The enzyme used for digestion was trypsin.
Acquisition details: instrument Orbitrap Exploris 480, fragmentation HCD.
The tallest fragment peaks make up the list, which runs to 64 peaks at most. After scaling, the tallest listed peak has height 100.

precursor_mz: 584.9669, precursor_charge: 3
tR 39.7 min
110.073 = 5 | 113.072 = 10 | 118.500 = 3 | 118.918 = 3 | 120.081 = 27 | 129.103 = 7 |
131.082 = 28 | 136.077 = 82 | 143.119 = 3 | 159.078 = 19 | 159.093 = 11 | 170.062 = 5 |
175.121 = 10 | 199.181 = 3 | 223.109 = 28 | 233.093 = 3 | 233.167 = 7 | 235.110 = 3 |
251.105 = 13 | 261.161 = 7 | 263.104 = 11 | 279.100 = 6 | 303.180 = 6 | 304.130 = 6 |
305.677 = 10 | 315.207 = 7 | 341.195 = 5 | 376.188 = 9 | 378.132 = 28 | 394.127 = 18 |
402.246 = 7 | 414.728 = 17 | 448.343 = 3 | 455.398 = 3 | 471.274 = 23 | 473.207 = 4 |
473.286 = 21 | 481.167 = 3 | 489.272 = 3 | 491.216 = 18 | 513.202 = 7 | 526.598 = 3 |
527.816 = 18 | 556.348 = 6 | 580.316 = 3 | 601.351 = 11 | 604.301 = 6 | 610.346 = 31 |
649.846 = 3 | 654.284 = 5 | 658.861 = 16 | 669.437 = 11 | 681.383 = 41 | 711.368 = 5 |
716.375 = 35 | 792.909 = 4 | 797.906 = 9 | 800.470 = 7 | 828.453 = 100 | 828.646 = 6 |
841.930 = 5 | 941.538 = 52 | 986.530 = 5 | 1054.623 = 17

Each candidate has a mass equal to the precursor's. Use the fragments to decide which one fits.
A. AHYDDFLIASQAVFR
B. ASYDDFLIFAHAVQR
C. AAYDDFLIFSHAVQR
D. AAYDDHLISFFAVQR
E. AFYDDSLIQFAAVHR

B, that is, ASYDDFLIFAHAVQR. Looking at matched b and y ions, we get 1 for A, 19 for B, 6 for C, 4 for D and 7 for E.

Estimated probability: 0.99
Ion assignments:
110.07: immonium H
120.08: immonium F
131.08: a2
136.08: immonium Y
159.08: b2
175.12: y1
223.11: internal SY-CO
233.09: internal SY-H2O
233.17: internal FL-CO
235.11: internal DF-CO
251.11: internal SY
261.16: internal FL
263.10: internal DF
279.10: internal YD
303.18: y2
304.13: b3-H2O
305.68: y5(2+)
341.20: y6(2+)
376.19: internal DFL
378.13: internal DDF
394.13: internal YDD
402.25: y3
414.73: y7(2+)
471.27: y8(2+)
473.29: y4
489.27: internal DFLI
491.22: internal DDFL
527.82: y9(2+)
601.35: y10(2+)
610.35: y5
658.86: y11(2+)
681.38: y6
716.38: y12(2+)
797.91: y13(2+)
828.45: y7
941.54: y8
1054.62: y9
Likely interfering peptide: LAWMLGLAPAK (2+), giving y3 315.21, y6 556.35, y7 669.44, y8 800.47